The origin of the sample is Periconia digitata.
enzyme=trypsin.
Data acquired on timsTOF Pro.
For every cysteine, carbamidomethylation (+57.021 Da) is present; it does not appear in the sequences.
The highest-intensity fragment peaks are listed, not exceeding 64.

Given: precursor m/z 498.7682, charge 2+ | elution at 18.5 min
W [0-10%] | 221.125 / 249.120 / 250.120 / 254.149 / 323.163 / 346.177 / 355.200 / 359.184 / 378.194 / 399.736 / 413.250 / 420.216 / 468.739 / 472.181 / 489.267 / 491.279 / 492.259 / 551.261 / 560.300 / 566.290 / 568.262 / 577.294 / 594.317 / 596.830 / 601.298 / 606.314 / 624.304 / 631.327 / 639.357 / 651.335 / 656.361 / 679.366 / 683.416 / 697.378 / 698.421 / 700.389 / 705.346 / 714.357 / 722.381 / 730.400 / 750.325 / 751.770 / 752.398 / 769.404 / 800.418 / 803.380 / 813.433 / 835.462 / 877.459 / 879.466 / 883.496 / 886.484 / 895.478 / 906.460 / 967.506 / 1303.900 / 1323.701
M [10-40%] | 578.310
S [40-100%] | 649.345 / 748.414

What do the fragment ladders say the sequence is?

Neutral mass 995.522 Da (precursor m/z 498.7682, 2+).

From the C-terminus, the y series, with water plus one proton (19.018) as its origin:
y? 378.194: +359.176 = a stretch of undetermined residues
y? 491.279: +113.085 = L/I
y? 578.310: +87.031 = S
y? 649.345: +71.035 = A
y? 748.414: +99.069 = V
y? 895.478: +147.064 = F
Delta (MH+ - last y): 101.05 = T

Combined: TFVASL(359.176 Da). These steps give only the mass of each gap. Mass does not tell L from I, so L stands for either.

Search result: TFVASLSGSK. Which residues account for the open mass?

Gap 359.176 -> SGSK (359.180)
Peptide mass: 995.529 Da (calculated).

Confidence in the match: 0.99
Ions assigned:
378.194	y4
491.279	y5
578.310	y6
649.345	y7
748.414	y8
895.478	y9
249.120	b2
560.300	y6-H2O
631.327	y7-H2O
730.400	y8-H2O
877.459	y9-H2O
221.125	a2